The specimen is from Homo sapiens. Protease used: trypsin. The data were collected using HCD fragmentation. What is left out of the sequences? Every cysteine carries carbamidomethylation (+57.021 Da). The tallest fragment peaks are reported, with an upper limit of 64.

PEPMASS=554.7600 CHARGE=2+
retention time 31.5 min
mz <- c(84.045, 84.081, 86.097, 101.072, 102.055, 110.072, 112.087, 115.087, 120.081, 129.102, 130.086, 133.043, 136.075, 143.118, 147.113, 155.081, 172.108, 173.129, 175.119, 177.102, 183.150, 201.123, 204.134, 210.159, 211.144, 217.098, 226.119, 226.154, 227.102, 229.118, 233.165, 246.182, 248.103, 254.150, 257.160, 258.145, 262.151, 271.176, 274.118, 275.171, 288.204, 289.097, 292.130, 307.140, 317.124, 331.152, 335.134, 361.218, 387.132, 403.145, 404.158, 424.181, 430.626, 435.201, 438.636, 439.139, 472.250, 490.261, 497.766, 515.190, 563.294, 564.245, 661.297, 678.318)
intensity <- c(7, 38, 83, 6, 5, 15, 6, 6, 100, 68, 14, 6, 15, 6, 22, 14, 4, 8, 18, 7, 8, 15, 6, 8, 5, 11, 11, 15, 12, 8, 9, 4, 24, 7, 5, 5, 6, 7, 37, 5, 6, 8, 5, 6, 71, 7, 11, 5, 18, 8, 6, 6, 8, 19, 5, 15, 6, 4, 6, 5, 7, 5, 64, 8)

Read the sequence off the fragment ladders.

Precursor m/z 554.7600 at 2+ works out to 1107.505 Da neutral mass.

y-ion series, C-terminus onward, starting at 19.018 (water plus a proton):
y1 147.113: +128.095 = K
y2 275.171: +128.058 = Q
y3 435.201: +160.030 = C(+57.02)
y4 564.245: +129.044 = E
y5 661.297: +97.052 = P
Whole peptide (MH+) minus the last y ion: 447.22 = an unread stretch

The b series is read from the N-terminus and starts from a proton (1.007):
b? 248.103: +247.096 = an unread stretch
b? 335.134: +87.031 = S

Across the two ladders, b 335.134 to the complement of y 661.297: 113.09 = L/I

Together the steps give [gap 247.096]SLPECQK, with each open stretch written as its mass. L = Leu or Ile.

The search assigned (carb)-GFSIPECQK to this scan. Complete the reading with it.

- (carb)-GF: calculated 247.096, observed 247.096
Total: 1107.502 Da calculated, 1107.505 Da from the precursor.

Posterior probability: 99%
Annotated peaks: 84.045 -> imm. E-18; 84.081 -> imm. K-17; 86.097 -> imm. L/I; 101.072 -> imm. Q; 102.055 -> imm. E; 120.081 -> imm. F; 129.102 -> y1-18; 130.086 -> y1-17; 133.043 -> imm. C(cam); 147.113 -> y1; 173.129 -> int SI-28; 183.150 -> int IP-28; 201.123 -> int SI; 211.144 -> int IP; 227.102 -> int PE; 248.103 -> b2; 257.160 -> y2-18; 258.145 -> y2-17; 275.171 -> y2; 289.097 -> int CQ; 307.140 -> a3; 317.124 -> b3-18; 331.152 -> y5^2; 335.134 -> b3; 387.132 -> int PEC; 435.201 -> y3; 515.190 -> int PECQ; 564.245 -> y4; 661.297 -> y5